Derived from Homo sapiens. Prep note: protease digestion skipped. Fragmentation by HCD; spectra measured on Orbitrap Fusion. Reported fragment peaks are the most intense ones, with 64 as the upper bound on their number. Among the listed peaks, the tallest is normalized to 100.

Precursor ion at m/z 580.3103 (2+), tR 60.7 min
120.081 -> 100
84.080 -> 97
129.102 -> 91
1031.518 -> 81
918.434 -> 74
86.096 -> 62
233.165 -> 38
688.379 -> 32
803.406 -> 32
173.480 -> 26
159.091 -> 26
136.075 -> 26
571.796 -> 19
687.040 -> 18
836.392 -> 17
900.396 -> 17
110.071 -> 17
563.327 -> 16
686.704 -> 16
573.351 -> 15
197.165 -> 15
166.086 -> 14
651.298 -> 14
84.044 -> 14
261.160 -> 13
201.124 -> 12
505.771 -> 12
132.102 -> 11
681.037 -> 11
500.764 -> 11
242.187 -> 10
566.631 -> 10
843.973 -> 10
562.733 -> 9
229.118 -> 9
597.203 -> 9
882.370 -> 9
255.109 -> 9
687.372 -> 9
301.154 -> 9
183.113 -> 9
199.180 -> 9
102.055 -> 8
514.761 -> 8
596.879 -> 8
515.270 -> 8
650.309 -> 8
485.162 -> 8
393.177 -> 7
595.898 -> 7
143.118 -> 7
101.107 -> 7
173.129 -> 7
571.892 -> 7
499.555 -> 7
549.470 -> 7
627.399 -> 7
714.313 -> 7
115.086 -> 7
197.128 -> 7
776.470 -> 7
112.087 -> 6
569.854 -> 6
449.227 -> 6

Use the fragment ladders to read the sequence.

Precursor: m/z 580.3103; charge: 2+; neutral mass: 1158.606 Da.

y ladder, read from the C-terminal end, beginning with water plus a proton (19.018):
y1 132.102: +113.084 = L/I
y(n) 573.351: +441.249 = a gap of unknown composition
y(n) 688.379: +115.028 = D
y(n) 803.406: +115.027 = D
y(n) 918.434: +115.028 = D
y(n) 1031.518: +113.084 = L/I
Taking the last y ion from MH+ leaves 128.10 = K

What the steps support is KLDDD{441.249}L; they leave the rest open. L stands for leucine or isoleucine, which have the same mass.

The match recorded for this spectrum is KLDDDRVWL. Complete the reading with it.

441.249 = RVW (calculated 441.249)
The whole peptide comes to 1158.603 Da, against 1158.606 measured.

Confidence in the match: 0.99
Explained peaks:
84.080  imm. K-NH3
1031.518  y8
918.434  y7
86.096  imm. L/I
688.379  y5
803.406  y6
159.091  imm. W
571.796  p-NH3 2+
573.351  y4
132.102  y1
242.187  b2
514.761  b8 2+
101.107  a1
112.087  imm. R-NH3